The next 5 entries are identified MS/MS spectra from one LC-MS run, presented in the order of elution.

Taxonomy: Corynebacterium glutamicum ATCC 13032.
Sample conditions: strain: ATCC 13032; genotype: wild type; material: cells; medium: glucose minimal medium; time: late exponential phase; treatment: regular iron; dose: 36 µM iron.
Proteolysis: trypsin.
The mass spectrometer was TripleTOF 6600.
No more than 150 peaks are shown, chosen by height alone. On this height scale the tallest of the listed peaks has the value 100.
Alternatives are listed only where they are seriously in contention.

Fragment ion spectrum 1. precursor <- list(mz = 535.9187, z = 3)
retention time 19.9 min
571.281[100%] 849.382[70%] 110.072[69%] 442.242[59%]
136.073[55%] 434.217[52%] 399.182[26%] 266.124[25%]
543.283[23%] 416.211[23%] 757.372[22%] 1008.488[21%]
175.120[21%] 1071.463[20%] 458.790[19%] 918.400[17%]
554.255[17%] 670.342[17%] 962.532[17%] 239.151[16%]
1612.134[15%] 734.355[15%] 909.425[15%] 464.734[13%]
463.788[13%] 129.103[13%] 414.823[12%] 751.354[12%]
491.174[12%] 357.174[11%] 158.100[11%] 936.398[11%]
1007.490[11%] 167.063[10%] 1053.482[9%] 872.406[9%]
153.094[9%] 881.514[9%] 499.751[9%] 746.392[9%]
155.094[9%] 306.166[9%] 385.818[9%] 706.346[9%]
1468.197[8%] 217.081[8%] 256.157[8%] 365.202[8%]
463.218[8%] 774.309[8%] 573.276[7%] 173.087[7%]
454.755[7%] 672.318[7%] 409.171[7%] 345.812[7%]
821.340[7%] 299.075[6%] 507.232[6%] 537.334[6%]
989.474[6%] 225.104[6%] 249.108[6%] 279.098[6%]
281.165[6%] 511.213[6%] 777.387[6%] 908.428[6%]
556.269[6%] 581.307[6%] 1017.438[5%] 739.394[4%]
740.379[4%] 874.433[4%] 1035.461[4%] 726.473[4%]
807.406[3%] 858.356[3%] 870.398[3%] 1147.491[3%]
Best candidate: VRADEYDSVHQMR (secure, 99%)
Mods: none
Monoisotopic mass: 1604.7365 Da
From protein: CHAD domain-containing protein (Cgl2231, Q8NNH2)
Residues: 251-263
Measured neutral mass: 1604.734 Da
Assignments: 571.281 = b5; 849.382 = b7; 110.072 = immonium H; 442.242 = b4; 136.073 = immonium Y; 434.217 = y3; 266.124 = HQ internal; 543.283 = a5; 757.372 = y6; 175.120 = y1; 918.400 = b8-H2O; 554.255 = b5-NH3; 670.342 = y5; 239.151 = b2-NH3; 734.355 = b6; 936.398 = b8; 872.406 = y7; 706.346 = a6; 279.098 = YD internal; 1017.438 = y8-H2O; 1035.461 = b9; 1147.491 = y9-NH3

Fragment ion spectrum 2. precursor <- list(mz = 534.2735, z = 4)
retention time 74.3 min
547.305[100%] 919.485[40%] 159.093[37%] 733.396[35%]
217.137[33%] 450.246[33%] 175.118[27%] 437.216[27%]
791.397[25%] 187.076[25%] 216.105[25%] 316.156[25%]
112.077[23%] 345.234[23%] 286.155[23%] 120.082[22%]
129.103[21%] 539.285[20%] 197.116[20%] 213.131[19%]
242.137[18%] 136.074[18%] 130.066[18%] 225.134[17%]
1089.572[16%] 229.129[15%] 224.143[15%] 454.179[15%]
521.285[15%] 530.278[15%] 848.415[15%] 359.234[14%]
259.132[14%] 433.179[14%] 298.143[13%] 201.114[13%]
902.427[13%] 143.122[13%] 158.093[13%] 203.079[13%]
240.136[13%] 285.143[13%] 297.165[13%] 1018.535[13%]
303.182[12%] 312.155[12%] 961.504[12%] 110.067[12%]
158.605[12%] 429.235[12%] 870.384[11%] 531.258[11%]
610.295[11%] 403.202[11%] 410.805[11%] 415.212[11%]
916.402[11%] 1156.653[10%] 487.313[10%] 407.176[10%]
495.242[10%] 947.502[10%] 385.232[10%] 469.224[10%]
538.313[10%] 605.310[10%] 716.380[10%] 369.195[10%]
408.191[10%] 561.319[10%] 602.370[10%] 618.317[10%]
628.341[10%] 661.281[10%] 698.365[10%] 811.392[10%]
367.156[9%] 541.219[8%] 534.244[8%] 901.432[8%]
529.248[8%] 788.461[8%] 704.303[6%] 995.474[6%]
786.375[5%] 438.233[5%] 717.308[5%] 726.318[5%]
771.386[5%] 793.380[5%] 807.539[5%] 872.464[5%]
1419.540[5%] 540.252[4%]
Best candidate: QLVNTASDSLSGLDSVPFAGR (probable, 90%)
Mods: none
Monoisotopic mass: 2133.0702 Da
From protein: 5-methyltetrahydropteroyltriglutamate--homocysteine methyltransferase (metE, Q8NRB3)
Residues: 44-64
Measured neutral mass: 2133.065 Da
Assignments: 547.305 = y5; 733.396 = y7; 450.246 = y4; 175.118 = y1; 286.155 = y3-NH3; 120.082 = immonium F; 539.285 = b5-NH3; 224.143 = b2-H2O; 530.278 = y5-NH3; 848.415 = y8; 158.093 = y1-NH3; 1018.535 = y10; 303.182 = y3; 961.504 = y9; 716.380 = y7-NH3; 811.392 = b8-H2O; 438.233 = b4-NH3

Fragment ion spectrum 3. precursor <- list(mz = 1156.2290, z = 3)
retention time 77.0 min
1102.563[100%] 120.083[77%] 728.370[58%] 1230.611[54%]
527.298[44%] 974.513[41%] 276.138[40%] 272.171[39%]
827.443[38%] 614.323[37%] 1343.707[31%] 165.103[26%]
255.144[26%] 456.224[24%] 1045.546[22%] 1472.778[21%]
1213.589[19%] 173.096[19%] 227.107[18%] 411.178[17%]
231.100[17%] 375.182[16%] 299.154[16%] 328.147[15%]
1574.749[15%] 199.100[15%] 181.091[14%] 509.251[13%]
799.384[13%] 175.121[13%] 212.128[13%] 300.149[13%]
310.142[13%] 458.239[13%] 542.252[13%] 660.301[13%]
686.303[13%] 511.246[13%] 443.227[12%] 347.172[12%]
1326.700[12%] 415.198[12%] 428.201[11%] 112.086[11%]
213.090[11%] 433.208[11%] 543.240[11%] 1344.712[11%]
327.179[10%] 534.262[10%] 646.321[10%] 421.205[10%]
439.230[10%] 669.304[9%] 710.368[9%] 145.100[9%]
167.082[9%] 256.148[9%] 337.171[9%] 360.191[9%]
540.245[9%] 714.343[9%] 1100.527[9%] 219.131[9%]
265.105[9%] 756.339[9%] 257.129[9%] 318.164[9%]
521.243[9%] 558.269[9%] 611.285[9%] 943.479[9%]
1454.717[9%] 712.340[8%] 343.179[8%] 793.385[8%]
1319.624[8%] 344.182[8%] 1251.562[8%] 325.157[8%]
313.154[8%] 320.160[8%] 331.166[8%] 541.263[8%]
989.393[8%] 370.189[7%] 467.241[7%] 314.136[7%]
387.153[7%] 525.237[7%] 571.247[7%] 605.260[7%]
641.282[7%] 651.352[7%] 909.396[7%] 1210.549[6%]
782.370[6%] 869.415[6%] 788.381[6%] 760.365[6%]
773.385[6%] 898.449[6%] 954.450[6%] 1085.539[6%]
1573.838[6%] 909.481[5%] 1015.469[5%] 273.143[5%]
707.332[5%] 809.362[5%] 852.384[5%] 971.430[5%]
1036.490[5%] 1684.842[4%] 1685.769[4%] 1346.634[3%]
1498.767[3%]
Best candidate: TAFQPTFSPETQTELSQTELQGAFVNSPSAPR (probable, 90%)
Mods: none
Monoisotopic mass: 3465.6688 Da
From protein: Thiamine biosynthesis multifunctional protein ThiED (theD, Q8NQH1)
Residues: 212-243
Measured neutral mass: 3465.665 Da
Assignments: 1102.563 = y11; 120.083 = immonium F; 728.370 = y7; 1230.611 = y12; 527.298 = y5; 974.513 = y9; 272.171 = y2; 827.443 = y8; 614.323 = y6; 1343.707 = y13; 255.144 = y2-NH3; 1045.546 = y10; 1472.778 = y14; 1213.589 = y12-NH3; 231.100 = ET internal; 299.154 = y6-NH3++; 175.121 = y1; 686.303 = PETQTE internal; 347.172 = AFQ internal; 1326.700 = y13-NH3; 112.086 = immonium R-NH3; 433.208 = PTFS internal; 1344.712 = y13 isotope; 646.321 = b6; 710.368 = y7-H2O; 145.100 = a2; 256.148 = y2-NH3 isotope; 1454.717 = y14-H2O; 793.385 = b7; 344.182 = TEL internal; 320.160 = b3; 314.136 = SPE internal; 1085.539 = y11-NH3; 1684.842 = y16-NH3

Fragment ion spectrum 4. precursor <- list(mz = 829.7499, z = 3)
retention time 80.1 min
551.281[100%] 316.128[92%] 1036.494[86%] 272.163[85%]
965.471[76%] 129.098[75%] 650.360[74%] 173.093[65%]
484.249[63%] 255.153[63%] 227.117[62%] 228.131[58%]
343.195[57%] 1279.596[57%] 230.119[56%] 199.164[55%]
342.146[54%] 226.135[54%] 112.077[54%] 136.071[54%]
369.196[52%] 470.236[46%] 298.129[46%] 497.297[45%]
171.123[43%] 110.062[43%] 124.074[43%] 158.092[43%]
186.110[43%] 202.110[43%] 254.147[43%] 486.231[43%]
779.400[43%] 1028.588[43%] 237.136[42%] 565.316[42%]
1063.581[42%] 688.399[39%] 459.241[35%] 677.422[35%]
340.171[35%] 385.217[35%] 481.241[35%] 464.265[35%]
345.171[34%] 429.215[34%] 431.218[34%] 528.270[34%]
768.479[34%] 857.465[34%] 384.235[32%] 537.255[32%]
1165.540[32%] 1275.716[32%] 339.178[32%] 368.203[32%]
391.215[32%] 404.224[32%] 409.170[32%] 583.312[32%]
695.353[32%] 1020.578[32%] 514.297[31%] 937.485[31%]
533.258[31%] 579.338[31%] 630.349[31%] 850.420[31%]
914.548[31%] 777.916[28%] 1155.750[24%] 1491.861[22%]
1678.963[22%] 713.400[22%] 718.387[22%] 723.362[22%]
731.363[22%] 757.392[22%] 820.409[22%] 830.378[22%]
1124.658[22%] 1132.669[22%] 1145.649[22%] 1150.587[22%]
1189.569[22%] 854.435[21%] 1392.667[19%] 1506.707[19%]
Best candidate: ATVVDPEVGINLNEAGEEVFGTAR (secure, 99%)
Mods: none
Monoisotopic mass: 2486.2289 Da
From protein: Chaperonin GroEL 1 (groEL1, Q8NSS0)
Residues: 296-319
Measured neutral mass: 2486.228 Da
Assignments: 551.281 = y5; 1036.494 = y10; 272.163 = b3; 965.471 = y9; 650.360 = y6; 173.093 = b2; 1279.596 = y12; 158.092 = y1-NH3; 254.147 = b3-H2O; 779.400 = y7; 1165.540 = y11; 404.224 = y4; 583.312 = b6; 850.420 = b9-H2O; 1392.667 = y13; 1506.707 = y14

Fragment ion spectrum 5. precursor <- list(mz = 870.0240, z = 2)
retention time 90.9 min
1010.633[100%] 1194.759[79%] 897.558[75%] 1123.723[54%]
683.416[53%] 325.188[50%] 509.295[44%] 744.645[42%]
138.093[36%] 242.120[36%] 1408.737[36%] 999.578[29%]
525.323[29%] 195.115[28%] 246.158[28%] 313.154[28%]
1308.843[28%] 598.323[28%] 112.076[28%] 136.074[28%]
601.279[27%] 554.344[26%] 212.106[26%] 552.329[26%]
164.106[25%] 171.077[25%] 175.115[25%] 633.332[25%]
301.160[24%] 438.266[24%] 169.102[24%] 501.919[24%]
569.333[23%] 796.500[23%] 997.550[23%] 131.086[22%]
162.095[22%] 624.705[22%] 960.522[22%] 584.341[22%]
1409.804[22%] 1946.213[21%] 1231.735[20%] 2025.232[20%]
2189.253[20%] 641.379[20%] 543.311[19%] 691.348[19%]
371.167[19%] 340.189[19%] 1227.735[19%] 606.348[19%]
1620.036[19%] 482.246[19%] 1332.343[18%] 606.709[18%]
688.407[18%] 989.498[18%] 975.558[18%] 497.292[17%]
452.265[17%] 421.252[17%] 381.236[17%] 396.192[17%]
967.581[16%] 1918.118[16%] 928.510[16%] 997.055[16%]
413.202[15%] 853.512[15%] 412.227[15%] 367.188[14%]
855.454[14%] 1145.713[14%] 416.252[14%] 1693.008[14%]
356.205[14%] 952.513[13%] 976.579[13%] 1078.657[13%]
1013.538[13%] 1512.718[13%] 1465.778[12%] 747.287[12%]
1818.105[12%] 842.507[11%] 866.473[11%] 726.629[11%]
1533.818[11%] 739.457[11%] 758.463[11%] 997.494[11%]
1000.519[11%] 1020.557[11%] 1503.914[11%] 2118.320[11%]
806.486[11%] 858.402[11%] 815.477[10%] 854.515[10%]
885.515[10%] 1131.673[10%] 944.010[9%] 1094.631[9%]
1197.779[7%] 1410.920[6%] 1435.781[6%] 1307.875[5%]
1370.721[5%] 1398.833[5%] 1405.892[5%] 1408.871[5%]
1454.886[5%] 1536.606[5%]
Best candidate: TSAATLAILTIPNILAR (probable, 90%)
Mods: none
Monoisotopic mass: 1738.0353 Da
From protein: DoxX family protein (Cgl1374, Q8NQQ2)
Residues: 81-97
Measured neutral mass: 1738.033 Da
Assignments: 1010.633 = y9; 1194.759 = y11; 897.558 = y8; 1123.723 = y10; 683.416 = y6; 325.188 = IPN internal; 246.158 = y2; 313.154 = b4-H2O; 598.323 = b7-H2O; 171.077 = b2-H2O; 569.333 = y5-NH3; 796.500 = y7; 842.507 = b9; 1408.871 = y13